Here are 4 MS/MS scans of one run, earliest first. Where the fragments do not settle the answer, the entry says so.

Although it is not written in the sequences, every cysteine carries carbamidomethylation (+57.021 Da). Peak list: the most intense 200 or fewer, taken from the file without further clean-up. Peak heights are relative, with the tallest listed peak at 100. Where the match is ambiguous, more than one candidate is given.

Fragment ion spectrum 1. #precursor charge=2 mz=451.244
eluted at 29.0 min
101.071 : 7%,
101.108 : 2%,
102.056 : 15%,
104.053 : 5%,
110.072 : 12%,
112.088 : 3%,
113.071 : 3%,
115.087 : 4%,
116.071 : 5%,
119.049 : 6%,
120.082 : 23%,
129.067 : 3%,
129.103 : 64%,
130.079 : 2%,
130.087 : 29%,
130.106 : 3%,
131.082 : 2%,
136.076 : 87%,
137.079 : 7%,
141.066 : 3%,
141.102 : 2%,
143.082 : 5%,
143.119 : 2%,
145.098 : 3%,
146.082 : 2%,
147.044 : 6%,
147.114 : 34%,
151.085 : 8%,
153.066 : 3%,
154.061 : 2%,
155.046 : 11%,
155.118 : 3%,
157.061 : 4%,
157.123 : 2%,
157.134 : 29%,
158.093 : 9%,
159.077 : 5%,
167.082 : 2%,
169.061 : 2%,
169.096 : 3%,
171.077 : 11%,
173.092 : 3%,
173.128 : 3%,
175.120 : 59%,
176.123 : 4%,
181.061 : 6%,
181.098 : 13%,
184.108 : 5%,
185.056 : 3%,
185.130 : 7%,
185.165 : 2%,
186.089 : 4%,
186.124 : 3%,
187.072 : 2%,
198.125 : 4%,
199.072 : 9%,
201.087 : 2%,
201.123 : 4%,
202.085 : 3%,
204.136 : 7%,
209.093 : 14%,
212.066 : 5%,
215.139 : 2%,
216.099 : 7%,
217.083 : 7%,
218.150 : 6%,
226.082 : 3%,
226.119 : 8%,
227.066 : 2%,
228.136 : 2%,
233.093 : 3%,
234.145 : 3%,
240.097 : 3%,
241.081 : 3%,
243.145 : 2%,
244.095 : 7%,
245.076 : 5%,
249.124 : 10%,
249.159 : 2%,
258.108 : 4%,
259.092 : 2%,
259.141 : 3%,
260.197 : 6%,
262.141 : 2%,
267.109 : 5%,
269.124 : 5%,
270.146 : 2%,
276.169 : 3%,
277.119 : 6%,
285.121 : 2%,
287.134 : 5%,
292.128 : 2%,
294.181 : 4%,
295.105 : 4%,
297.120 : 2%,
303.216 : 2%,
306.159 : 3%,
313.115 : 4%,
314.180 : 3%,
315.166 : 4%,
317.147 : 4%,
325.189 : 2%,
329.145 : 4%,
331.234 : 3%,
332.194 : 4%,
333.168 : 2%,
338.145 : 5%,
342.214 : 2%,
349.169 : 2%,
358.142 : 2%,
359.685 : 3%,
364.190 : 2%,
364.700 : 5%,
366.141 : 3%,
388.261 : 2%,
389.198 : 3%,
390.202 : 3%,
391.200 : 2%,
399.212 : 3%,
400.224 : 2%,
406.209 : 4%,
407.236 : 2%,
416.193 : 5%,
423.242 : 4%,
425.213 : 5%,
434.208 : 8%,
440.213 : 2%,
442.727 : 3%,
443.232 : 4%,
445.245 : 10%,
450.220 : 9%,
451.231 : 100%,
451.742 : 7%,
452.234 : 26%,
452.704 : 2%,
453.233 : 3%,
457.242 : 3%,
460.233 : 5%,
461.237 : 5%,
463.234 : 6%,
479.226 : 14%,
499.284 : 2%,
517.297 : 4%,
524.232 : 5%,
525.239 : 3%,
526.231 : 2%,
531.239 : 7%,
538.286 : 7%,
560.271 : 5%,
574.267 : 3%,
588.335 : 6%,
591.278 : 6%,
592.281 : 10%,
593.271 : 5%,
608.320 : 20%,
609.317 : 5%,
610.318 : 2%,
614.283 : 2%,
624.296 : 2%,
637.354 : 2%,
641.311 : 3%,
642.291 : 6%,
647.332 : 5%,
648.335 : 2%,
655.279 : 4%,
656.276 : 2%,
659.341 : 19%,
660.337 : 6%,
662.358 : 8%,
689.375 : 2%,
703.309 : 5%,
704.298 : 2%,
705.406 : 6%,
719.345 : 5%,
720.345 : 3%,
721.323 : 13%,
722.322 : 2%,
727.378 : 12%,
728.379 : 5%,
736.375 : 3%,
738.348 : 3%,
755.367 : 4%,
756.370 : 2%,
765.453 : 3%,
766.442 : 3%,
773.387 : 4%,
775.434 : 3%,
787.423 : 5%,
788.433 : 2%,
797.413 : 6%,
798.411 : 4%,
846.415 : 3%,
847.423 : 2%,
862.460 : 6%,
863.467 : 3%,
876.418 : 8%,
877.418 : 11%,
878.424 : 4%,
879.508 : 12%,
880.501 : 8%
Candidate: NKVDYLK, carrying a sodium ion in place of a proton (+21.982 Da) at an undetermined site
Estimated confidence: good, 90%
Close rivals: none
Source protein: Dihydrolipoyl dehydrogenase (LPD1, Q59RQ6) | Organism: Candida albicans
Peak identities: 101.11 (imm(K)); 129.10 (y1-H2O); 130.09 (y1-NH3); 130.11 (y1-H2O isotope); 136.08 (imm(Y)); 137.08 (imm(Y) isotope); 147.11 (y1); 226.12 (b2-NH3); 243.15 (b2); 260.20 (y2); 325.19 (b3-NH3); 342.21 (b3); 442.73 (precursor-NH3++); 451.23 (a4); 452.23 (a4 isotope); 453.23 (a4 2nd isotope); 479.23 (b4); 560.27 (y4); 642.29 (b5); 659.34 (y5); 727.38 (a6); 728.38 (a6 isotope); 738.35 (b6-NH3); 755.37 (b6); 756.37 (b6 isotope); 787.42 (y6); 788.43 (y6 isotope)

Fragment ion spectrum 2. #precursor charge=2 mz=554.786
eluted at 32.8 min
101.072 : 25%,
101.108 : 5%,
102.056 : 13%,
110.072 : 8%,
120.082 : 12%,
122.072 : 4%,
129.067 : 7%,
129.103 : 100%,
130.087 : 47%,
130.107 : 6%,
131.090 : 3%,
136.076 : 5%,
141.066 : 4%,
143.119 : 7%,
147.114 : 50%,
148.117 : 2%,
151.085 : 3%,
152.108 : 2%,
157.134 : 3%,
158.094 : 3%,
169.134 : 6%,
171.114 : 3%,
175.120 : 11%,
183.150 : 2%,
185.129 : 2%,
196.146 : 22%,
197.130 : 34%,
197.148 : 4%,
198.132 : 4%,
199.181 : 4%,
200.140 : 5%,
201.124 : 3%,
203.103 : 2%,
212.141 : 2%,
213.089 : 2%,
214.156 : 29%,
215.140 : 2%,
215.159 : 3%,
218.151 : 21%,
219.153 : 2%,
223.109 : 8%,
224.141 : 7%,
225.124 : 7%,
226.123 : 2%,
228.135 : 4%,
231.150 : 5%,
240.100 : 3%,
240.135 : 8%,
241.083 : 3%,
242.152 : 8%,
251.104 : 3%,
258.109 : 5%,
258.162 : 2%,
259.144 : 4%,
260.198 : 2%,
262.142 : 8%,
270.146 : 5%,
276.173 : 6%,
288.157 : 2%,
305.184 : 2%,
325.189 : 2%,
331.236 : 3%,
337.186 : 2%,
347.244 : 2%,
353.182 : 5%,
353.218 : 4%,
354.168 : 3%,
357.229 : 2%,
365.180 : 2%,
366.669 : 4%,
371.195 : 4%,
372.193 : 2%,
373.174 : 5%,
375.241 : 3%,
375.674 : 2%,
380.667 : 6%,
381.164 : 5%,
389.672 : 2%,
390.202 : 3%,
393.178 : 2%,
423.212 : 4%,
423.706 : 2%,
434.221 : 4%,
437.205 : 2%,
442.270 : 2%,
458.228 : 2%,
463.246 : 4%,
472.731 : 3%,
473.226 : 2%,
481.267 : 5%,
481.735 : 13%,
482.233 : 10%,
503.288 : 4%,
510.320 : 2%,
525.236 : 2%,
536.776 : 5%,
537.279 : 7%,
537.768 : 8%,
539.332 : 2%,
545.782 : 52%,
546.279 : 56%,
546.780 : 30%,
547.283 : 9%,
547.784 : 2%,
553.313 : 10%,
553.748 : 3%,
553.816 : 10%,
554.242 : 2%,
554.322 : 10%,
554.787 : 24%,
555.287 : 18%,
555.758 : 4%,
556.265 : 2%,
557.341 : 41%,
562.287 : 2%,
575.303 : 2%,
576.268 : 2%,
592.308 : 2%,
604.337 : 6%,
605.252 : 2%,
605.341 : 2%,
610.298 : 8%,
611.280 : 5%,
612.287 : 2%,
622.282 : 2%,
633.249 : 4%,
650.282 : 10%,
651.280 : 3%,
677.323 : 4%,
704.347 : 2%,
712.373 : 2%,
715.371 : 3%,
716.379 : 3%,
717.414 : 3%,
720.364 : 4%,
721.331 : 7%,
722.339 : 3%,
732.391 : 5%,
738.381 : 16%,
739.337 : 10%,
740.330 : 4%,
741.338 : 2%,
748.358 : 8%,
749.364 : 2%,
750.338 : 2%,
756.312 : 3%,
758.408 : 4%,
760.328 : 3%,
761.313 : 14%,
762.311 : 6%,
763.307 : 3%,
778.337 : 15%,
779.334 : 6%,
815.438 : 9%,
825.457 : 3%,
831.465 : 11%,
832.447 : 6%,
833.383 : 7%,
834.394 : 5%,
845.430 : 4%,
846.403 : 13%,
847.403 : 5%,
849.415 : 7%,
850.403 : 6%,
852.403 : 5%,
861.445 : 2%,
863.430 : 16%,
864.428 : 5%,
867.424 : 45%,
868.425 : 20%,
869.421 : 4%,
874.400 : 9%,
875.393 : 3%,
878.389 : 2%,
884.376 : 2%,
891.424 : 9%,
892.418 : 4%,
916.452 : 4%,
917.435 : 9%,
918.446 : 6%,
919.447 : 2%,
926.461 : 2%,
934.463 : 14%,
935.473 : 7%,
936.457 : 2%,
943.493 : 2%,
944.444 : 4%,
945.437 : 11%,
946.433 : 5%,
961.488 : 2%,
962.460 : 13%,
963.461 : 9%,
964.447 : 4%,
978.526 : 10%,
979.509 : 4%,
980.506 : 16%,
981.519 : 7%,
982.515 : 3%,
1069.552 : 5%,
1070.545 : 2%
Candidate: QLEQEQLAK + a sodium ion in place of a proton (+21.982 Da) (site open)
Estimated confidence: good, 90%
Close rivals: none
Source protein: ATP synthase subunit 4 (ATP4, Q59ZE0) | Organism: Candida albicans
Peak identities: 101.07 (a1); 101.11 (imm(K)); 102.06 (imm(E)); 129.10 (y1-H2O); 130.09 (y1-NH3); 130.11 (y1-H2O isotope); 131.09 (y1-NH3 isotope); 147.11 (y1); 148.12 (y1 isotope); 157.13 (internal-LA-CO); 185.13 (internal-LA); 200.14 (y2-H2O); 201.12 (y2-NH3); 214.16 (a2); 215.16 (a2 isotope); 218.15 (y2); 219.15 (y2 isotope); 224.14 (b2-H2O); 225.12 (b2-NH3); 240.10 (internal-EQ-H2O); 242.15 (b2); 258.11 (internal-EQ); 331.24 (y3); 353.18 (b3-H2O); 354.17 (b3-NH3); 371.20 (b3); 393.18 (internal-E[Cation:Na]QL); 442.27 (y4-NH3); 545.78 (precursor-H2O++); 546.28 (precursor-NH3++); 546.78 (precursor-NH3++ isotope); 547.28 (precursor-NH3++ 2nd isotope); 547.78 (precursor-NH3++ 3rd isotope); 554.79 (precursor++); 555.29 (precursor++ isotope); 592.31 (y5-H2O); 622.28 (a5); 633.25 (b5-NH3); 650.28 (b5); 651.28 (b5 isotope); 720.36 (y6-H2O); 738.38 (y6); 760.33 (b6-H2O); 761.31 (b6-NH3); 762.31 (b6-NH3 isotope); 778.34 (b6); 779.33 (b6 isotope); 849.42 (y7-H2O); 850.40 (y7-NH3); 863.43 (a7); 864.43 (a7 isotope); 867.42 (y7); 868.43 (y7 isotope); 869.42 (y7 2nd isotope); 874.40 (b7-NH3); 891.42 (b7); 934.46 (a8); 935.47 (a8 isotope); 944.44 (b8-H2O); 945.44 (b8-NH3); 946.43 (b8-NH3 isotope); 962.46 (b8); 963.46 (b8 isotope); 980.51 (y8)

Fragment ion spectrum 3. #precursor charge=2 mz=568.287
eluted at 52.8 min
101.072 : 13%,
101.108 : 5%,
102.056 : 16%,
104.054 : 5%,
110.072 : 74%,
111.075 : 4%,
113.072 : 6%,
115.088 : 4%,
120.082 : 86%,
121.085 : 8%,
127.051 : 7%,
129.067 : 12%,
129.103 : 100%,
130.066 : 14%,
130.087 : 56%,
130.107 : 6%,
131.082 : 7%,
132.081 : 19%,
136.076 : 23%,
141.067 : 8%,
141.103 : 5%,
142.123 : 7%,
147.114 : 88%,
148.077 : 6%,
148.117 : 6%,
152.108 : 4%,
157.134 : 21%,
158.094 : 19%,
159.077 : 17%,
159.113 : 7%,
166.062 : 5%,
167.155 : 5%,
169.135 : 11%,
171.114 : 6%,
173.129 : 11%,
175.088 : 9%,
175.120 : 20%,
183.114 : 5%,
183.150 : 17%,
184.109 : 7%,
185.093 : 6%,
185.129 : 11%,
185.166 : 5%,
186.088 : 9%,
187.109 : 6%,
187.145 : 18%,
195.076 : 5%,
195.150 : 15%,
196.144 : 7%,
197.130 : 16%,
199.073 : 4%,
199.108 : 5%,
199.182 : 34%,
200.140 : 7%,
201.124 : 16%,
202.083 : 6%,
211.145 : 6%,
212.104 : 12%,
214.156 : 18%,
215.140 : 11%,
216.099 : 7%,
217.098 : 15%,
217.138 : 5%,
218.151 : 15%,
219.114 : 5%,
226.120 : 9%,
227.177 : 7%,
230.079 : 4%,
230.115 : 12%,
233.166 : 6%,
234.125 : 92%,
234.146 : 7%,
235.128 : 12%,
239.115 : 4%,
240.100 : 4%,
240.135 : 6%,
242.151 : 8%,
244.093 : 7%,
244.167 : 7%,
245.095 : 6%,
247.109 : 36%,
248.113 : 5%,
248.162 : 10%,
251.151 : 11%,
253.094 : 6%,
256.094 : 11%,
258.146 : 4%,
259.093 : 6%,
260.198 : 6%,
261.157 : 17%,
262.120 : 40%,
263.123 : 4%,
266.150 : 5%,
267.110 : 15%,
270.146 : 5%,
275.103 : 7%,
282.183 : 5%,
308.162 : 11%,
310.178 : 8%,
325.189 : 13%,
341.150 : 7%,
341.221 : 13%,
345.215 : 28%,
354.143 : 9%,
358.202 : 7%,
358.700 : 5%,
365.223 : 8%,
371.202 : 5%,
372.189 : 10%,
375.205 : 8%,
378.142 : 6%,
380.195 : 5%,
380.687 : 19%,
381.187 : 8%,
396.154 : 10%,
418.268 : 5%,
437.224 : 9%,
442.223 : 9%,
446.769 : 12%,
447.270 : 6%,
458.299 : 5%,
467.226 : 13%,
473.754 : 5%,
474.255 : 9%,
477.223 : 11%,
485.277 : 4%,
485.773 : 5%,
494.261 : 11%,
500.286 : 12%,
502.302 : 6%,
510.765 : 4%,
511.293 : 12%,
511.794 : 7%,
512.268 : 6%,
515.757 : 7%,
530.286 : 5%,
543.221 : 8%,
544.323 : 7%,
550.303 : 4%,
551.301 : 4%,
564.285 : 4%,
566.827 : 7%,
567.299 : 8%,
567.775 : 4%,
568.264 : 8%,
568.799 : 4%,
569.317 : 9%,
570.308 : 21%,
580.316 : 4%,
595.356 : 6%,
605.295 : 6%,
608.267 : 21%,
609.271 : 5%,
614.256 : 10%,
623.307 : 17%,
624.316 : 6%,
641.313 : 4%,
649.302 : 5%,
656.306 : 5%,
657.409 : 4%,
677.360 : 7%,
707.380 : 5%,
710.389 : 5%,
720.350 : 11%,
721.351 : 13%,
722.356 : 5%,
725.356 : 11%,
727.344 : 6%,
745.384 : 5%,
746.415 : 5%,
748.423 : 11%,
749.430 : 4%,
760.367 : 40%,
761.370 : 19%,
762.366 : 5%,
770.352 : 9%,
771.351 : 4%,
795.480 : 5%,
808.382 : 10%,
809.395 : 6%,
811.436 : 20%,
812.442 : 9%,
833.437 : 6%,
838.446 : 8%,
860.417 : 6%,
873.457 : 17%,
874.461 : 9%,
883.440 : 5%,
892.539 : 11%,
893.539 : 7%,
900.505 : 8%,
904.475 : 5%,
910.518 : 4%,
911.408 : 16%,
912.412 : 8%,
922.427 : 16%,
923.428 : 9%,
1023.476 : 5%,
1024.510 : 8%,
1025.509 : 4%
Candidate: NFIHEEFAK picked at isotope +1
Estimated confidence: firm, 99%
Close rivals: none
Intensity explained: 38% | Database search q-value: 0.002 | Source protein: Complex 1 LYR protein domain-containing protein (CAALFM_C401990WA, A0A1D8PLE7) | Organism: Candida albicans
Peak identities: 101.11 (imm(K)); 102.06 (imm(E)); 110.07 (imm(H)); 111.08 (imm(H) isotope); 120.08 (imm(F)); 121.09 (imm(F) isotope); 129.10 (y1-H2O); 130.09 (y1-NH3); 130.11 (y1-H2O isotope); 147.11 (y1); 148.12 (y1 isotope); 200.14 (y2-H2O); 201.12 (y2-NH3); 218.15 (y2); 234.13 (a2); 235.13 (a2 isotope); 262.12 (b2); 263.12 (b2 isotope); 365.22 (y3); 375.21 (b3); 378.14 (internal-HEE-H2O); 380.20 (internal-IHE); 380.69 (y6++); 381.19 (y6++ isotope); 396.15 (internal-HEE); 494.26 (y4); 510.77 (y8++); 512.27 (b4); 543.22 (internal-HEEF); 605.30 (y5-H2O); 623.31 (y5); 624.32 (y5 isotope); 641.31 (b5); 760.37 (y6); 761.37 (y6 isotope); 762.37 (y6 2nd isotope); 770.35 (b6); 771.35 (b6 isotope); 873.46 (y7); 874.46 (y7 isotope)

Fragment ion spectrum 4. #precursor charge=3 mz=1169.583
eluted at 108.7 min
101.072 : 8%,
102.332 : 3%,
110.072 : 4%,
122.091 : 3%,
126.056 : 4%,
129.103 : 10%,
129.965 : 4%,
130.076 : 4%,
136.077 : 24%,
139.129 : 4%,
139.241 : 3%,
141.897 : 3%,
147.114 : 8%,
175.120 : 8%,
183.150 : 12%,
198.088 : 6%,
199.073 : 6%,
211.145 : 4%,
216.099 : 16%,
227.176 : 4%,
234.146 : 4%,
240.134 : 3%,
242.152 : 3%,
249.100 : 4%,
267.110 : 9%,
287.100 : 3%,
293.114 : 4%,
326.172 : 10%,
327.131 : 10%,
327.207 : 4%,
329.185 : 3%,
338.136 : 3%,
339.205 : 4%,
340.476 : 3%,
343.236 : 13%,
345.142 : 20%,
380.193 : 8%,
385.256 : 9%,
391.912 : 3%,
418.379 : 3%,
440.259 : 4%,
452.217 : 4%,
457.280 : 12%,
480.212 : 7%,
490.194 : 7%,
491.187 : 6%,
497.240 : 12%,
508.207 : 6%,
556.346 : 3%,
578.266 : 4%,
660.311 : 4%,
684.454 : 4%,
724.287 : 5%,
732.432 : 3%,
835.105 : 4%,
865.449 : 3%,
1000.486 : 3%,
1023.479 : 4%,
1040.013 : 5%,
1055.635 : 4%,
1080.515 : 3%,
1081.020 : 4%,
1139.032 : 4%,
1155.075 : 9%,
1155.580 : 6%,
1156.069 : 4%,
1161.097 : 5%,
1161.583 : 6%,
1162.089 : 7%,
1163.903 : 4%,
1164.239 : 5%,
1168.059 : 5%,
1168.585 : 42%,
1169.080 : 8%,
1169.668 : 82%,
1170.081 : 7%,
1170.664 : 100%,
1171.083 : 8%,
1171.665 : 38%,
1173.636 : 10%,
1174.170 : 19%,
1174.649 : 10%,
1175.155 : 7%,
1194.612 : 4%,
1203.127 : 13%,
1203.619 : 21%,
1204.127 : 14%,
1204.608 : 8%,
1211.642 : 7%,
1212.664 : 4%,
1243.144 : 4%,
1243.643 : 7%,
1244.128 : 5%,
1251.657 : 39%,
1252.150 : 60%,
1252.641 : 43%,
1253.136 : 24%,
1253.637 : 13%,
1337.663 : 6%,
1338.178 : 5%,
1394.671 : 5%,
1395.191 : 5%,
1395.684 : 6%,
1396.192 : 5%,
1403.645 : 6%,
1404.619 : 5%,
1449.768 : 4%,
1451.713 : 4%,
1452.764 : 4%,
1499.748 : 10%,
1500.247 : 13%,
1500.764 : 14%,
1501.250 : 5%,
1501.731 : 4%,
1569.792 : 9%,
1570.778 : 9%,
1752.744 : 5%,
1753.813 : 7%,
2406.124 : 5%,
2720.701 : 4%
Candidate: QSEYPIDGNPPPIEEEEQNKGEIENLVNPVK picked at isotope +1
Estimated confidence: tentative, 45%
Close rivals: QSEYPIDGN[Deamidated]PPPIEEEEQNKGEIENLVNPVK (speculative, 35%); QSEYPIDGNPPPIEEEEQNKGEIEN[Deamidated]LVNPVK (speculative, 5%)
Deamidation and a 13C precursor both add about 1 Da.
Source protein: Sulfurtransferase (CAALFM_C209960WA, A0A1D8PIJ8) | Organism: Candida albicans
Peak identities, taking the likeliest candidate: 101.07 (a1); 129.10 (y1-H2O); 136.08 (imm(Y)); 147.11 (y1); 198.09 (b2-H2O); 199.07 (b2-NH3); 216.10 (b2); 287.10 (internal-DGN); 326.17 (internal-PID); 327.13 (b3-H2O); 327.21 (internal-NLV); 343.24 (y3); 345.14 (b3); 440.26 (y4-NH3); 457.28 (y4); 480.21 (a4); 490.19 (b4-H2O); 491.19 (b4-NH3); 497.24 (internal-PIDGN); 508.21 (b4); 556.35 (y5); 1139.03 (b20-H2O++); 1194.61 (y21-NH3++); 1203.13 (y21++); 1203.62 (y21++ isotope); 1204.13 (y21++ 2nd isotope); 1243.14 (y22-NH3++); 1243.64 (y22-NH3++ isotope); 1251.66 (y22++); 1252.15 (y22++ isotope); 1252.64 (y22++ 2nd isotope); 1253.14 (y22++ 3rd isotope); 1394.67 (y25++); 1499.75 (y27++); 1500.25 (y27++ isotope)

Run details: Sample source (organism): Candida albicans. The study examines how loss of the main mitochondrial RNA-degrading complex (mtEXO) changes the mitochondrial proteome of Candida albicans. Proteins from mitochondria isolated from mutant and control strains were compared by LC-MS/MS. Sample details: material: isolated mitochondria; extract: FASP trypsin digest. Digestion: trypsin. For these measurements the instrument was LTQ Orbitrap Elite and fragmentation was done by HCD.